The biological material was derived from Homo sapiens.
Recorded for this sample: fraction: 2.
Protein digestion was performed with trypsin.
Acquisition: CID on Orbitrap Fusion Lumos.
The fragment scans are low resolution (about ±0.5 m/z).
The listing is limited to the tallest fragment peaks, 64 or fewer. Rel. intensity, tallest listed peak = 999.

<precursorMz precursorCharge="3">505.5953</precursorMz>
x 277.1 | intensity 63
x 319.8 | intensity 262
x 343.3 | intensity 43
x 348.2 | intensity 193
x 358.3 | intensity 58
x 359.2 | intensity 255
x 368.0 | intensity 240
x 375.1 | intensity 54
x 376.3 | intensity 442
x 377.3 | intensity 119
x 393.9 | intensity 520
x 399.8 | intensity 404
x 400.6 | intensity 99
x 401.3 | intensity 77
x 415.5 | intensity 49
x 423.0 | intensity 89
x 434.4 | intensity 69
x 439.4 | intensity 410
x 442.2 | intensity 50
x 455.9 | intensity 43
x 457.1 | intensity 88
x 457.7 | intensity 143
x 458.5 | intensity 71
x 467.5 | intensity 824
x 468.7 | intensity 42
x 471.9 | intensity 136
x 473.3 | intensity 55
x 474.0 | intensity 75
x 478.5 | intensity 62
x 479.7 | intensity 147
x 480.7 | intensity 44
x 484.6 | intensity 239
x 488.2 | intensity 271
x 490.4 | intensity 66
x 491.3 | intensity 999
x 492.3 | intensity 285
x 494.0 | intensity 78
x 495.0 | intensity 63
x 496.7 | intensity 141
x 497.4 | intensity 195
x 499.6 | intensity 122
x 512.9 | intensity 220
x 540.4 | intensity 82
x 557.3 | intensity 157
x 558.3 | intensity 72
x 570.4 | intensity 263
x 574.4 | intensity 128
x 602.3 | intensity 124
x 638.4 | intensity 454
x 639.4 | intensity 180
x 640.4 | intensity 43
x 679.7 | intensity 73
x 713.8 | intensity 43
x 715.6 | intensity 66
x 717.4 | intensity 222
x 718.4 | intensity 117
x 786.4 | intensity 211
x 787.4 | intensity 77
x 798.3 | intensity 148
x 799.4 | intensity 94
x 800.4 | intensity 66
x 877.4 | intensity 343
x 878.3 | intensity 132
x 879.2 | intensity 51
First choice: [TMT6plex]-VEVC[Carbamidomethyl]C[Carbamidomethyl]FDK[TMT6plex] (0.99)
Modifications: a TMT 6/10/11-plex tag on the N-terminus, carbamidomethylation on C4, carbamidomethylation on C5 and a TMT 6/10/11-plex tag on K8
Error: -2.2 ppm
Backbone bonds with an ion: 5 of 7
Protein: Endoplasmic reticulum transmembrane helix translocase (ATP13A1, Q9HD20)
Species: Homo sapiens
Annotation:
x 277.1 | intensity 63 | assignment unknown
x 319.8 | intensity 262 | assignment y3++
x 343.3 | intensity 43 | assignment unknown
x 348.2 | intensity 193 | assignment unknown
x 358.3 | intensity 58 | assignment y1-H2O
x 359.2 | intensity 255 | assignment b4++ or y1-NH3
x 368.0 | intensity 240 | assignment unknown
x 375.1 | intensity 54 | assignment unknown
x 376.3 | intensity 442 | assignment y1
x 377.3 | intensity 119 | assignment y1 M+1
x 393.9 | intensity 520 | assignment unknown
x 399.8 | intensity 404 | assignment y4++
x 400.6 | intensity 99 | assignment unknown
x 401.3 | intensity 77 | assignment unknown
x 415.5 | intensity 49 | assignment unknown
x 423.0 | intensity 89 | assignment unknown
x 434.4 | intensity 69 | assignment unknown
x 439.4 | intensity 410 | assignment b5++
x 442.2 | intensity 50 | assignment unknown
x 455.9 | intensity 43 | assignment unknown
x 457.1 | intensity 88 | assignment unknown
x 457.7 | intensity 143 | assignment unknown
x 458.5 | intensity 71 | assignment unknown
x 467.5 | intensity 824 | assignment unknown
x 468.7 | intensity 42 | assignment unknown
x 471.9 | intensity 136 | assignment unknown
x 473.3 | intensity 55 | assignment y2-H2O
x 474.0 | intensity 75 | assignment unknown
x 478.5 | intensity 62 | assignment unknown
x 479.7 | intensity 147 | assignment y5++
x 480.7 | intensity 44 | assignment unknown
x 484.6 | intensity 239 | assignment unknown
x 488.2 | intensity 271 | assignment unknown
x 490.4 | intensity 66 | assignment unknown
x 491.3 | intensity 999 | assignment y2
x 492.3 | intensity 285 | assignment y2 M+1
x 494.0 | intensity 78 | assignment unknown
x 495.0 | intensity 63 | assignment unknown
x 496.7 | intensity 141 | assignment unknown
x 497.4 | intensity 195 | assignment unknown
x 499.6 | intensity 122 | assignment parent-H2O+++
x 512.9 | intensity 220 | assignment b6++
x 540.4 | intensity 82 | assignment unknown
x 557.3 | intensity 157 | assignment b3
x 558.3 | intensity 72 | assignment b3 M+1
x 570.4 | intensity 263 | assignment b7++
x 574.4 | intensity 128 | assignment unknown
x 602.3 | intensity 124 | assignment unknown
x 638.4 | intensity 454 | assignment y3
x 639.4 | intensity 180 | assignment y3 M+1
x 640.4 | intensity 43 | assignment unknown
x 679.7 | intensity 73 | assignment unknown
x 713.8 | intensity 43 | assignment unknown
x 715.6 | intensity 66 | assignment unknown
x 717.4 | intensity 222 | assignment b4
x 718.4 | intensity 117 | assignment b4 M+1
x 786.4 | intensity 211 | assignment unknown
x 787.4 | intensity 77 | assignment unknown
x 798.3 | intensity 148 | assignment y4
x 799.4 | intensity 94 | assignment y4 M+1
x 800.4 | intensity 66 | assignment unknown
x 877.4 | intensity 343 | assignment b5
x 878.3 | intensity 132 | assignment b5 M+1
x 879.2 | intensity 51 | assignment unknown